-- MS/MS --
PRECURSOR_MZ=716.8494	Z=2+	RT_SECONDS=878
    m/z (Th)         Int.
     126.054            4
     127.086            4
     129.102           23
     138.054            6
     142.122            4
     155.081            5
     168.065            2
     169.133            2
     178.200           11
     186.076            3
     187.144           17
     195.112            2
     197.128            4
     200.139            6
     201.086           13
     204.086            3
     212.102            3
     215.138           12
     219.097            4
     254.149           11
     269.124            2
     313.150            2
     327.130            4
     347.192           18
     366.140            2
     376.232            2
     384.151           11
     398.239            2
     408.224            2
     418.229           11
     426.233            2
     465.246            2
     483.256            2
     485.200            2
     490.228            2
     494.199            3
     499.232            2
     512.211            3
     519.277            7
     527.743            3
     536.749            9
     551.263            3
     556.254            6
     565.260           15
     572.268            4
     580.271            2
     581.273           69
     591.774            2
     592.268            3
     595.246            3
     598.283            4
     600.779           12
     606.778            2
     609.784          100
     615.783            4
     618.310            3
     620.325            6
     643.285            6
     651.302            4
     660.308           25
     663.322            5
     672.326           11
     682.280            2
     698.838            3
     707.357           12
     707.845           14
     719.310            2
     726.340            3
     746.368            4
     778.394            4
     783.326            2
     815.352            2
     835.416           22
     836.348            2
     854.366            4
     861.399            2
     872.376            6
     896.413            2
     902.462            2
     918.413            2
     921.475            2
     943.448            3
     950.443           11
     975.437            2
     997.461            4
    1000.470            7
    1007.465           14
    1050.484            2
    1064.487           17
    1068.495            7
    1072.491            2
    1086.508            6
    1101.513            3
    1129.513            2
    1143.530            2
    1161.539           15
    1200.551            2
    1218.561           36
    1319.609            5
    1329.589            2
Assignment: LTGPGGDGASTTAKEA (firm)
Modified residues: none
Theoretical neutral mass: 1431.6842 Da
Bond coverage: 15 of 15
Order not shown by the fragments: none
Peak identities:
  127.09 int(GP-CO)
  155.08 int(GP)
  187.14 a2
  197.13 b2-H2O
  200.14 int(AK)
  201.09 y2-H2O
  212.10 int(GPG)
  215.14 b2
  219.10 y2
  254.15 b3-H2O
  269.12 int(GPGG)
  313.15 int(TGPG)
  327.13 int(PGGD)
  347.19 y3
  384.15 int(PGGDG)
  398.24 a5
  408.22 b5-H2O
  418.23 y4
  426.23 b5
  465.25 b6-H2O
  483.26 b6
  519.28 y5
  572.27 y13-H2O++
  580.27 b7-H2O
  581.27 y13++
  598.28 b7
  600.78 y14-H2O++
  609.78 y14++
  620.33 y6
  651.30 y15-H2O++
  660.31 y15++
  663.32 b15-H2O++
  672.33 b15++
  707.36 y7
  707.85 p-H2O++
  726.34 b9
  778.39 y8
  835.42 y9
  896.41 b11-H2O
  950.44 y10
  997.46 b12-H2O
  1007.47 y11
  1064.49 y12
  1068.50 b13-H2O
  1086.51 b13
  1143.53 y13-H2O
  1161.54 y13
  1200.55 y14-H2O
  1218.56 y14
  1319.61 y15

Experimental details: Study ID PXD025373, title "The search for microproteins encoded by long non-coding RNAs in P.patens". This sample is of Physcomitrium patens origin. The peptides were measured without protease digestion. Run on Q Exactive HF, fragmented with HCD.